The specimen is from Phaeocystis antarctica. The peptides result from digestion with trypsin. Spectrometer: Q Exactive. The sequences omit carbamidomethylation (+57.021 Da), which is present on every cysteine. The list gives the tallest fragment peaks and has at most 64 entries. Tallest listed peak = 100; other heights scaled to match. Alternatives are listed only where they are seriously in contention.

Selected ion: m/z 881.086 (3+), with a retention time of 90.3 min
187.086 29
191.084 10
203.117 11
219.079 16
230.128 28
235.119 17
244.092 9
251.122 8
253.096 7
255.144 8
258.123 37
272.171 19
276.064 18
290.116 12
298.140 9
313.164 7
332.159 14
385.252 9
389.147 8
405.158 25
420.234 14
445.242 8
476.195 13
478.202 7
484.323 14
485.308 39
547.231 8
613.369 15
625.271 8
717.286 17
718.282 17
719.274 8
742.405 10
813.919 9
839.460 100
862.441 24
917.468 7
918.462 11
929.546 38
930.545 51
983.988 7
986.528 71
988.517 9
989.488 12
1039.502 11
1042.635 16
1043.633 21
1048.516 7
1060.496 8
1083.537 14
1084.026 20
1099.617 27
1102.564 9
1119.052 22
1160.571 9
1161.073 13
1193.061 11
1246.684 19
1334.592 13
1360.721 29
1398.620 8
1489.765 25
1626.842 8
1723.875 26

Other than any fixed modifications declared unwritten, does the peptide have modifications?
Yes. Modification list: oxidation on M3.

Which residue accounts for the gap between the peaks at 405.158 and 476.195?
Between the peaks lies a gap of 71.037, matching alanine (A), for which the residue mass is 71.037.

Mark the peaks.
[(272.171, "y2 +PR"), (385.252, "y3 +L"), (484.323, "y4 +V"), (613.369, "y5 +E"), (742.405, "y6 +E"), (839.460, "y7 +P"), (420.234, "y7^2"), (986.528, "y8 +F"), (1099.617, "y9 +I"), (1246.684, "y10 +F"), (1360.721, "y11 +N"), (1489.765, "y12 +E"), (813.919, "y13^2 +H"), (1723.875, "y14 +P"), (862.441, "y14^2"), (983.988, "y16^2 +DQ"), (1083.537, "y18^2 +AQ"), (1119.052, "y19^2 +A"), (258.123, "b2 +AW"), (405.158, "b3 +M[Oxidation]"), (476.195, "b4 +A"), (547.231, "b5 +A"), (255.144, "y2-17"), (917.468, "y15-18^2"), (1039.502, "y17-17^2"), (230.128, "a2"), (191.084, "int(M[Oxidation]A-28)"), (219.079, "int(M[Oxidation]A)"), (235.119, "int(PH)"), (244.092, "int(QD)"), (290.116, "int(M[Oxidation]AA)"), (478.202, "int(DQPH)"), (625.271, "int(PHENF)")]

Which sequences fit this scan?
AWM[Oxidation]AAQDQPHENFIFPEEVLPR
Probability correct: 0.99
Likely co-fragmented peptide: DCLDNVIPAYLPAVAK/2 at m/z 879.96, with b2 276.064, b3 389.147, y5 485.308, b6 717.286, y9 929.546